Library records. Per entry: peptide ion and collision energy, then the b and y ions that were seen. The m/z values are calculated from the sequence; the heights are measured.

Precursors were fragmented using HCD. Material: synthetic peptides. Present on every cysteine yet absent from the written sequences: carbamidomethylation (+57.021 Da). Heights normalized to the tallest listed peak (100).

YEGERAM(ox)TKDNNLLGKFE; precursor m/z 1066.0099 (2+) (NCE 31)
293.113  5 = b2
295.129  18 = y2
423.224  28 = y3
480.245  61 = y4
593.329  25 = y5
635.278  12 = b5
706.315  5 = b6
713.307  6 = b12^2
769.849  18 = b13^2
820.456  3 = y7
826.391  24 = b14^2
853.351  9 = b7
854.902  8 = b15^2
918.949  100 = b16^2
919.957  18 = y16^2
934.499  21 = y8
954.399  7 = b8
984.478  6 = y17^2
992.483  43 = b17^2
1049.526  7 = y9
1082.494  7 = b9
1197.521  23 = b10
1278.669  5 = y11
1311.563  6 = b11
1425.606  6 = b12
1538.690  12 = b13
1651.774  12 = b14
1708.796  4 = b15

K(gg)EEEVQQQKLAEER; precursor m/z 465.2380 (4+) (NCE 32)
175.119  27 = y1
304.162  56 = y2
315.640  2 = b4^2
372.188  34 = b2
373.214  11 = y6^2
433.204  38 = y3
437.243  5 = y7^2
496.255  5 = y12^3
504.241  100 = y4
565.302  33 = y9^2
614.836  37 = y10^2
617.325  78 = y5
630.273  76 = b4
679.357  27 = y11^2
729.341  24 = b5
743.878  10 = y12^2
745.420  44 = y6
857.400  4 = b6
873.479  25 = y7
985.458  2 = b7
1001.537  15 = y8
1113.517  4 = b8

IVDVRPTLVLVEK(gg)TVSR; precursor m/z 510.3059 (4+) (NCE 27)
175.119  4 = y1
213.160  36 = b2
262.151  15 = y2
328.187  4 = b3
352.706  11 = y5^2
361.219  15 = y3
391.232  9 = b7^2
417.227  13 = y6^2
447.774  14 = b8^2
462.267  41 = y4
466.762  25 = y7^2
497.308  20 = b9^2
523.304  14 = y8^2
553.850  5 = b10^2
571.012  17 = y14^3
572.838  2 = y9^2
609.355  100 = y15^3
642.377  61 = y16^3
704.405  24 = y5
781.457  37 = b7
833.448  45 = y6
894.541  34 = b8
932.516  25 = y7
993.609  34 = b9
1045.600  10 = y8
1106.693  4 = b10

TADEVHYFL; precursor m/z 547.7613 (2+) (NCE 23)
132.102  16 = y1
173.092  56 = b2
279.170  8 = y2
288.119  10 = b3
408.680  8 = b7^2
417.162  5 = b4
442.234  2 = y3
461.719  2 = y7^2
482.214  11 = b8^2
497.237  3 = y8^2
516.230  2 = b5
579.293  10 = y4
653.289  5 = b6
678.361  9 = y5
807.404  10 = y6
816.352  13 = b7
922.430  100 = y7
963.421  20 = b8
993.468  13 = y8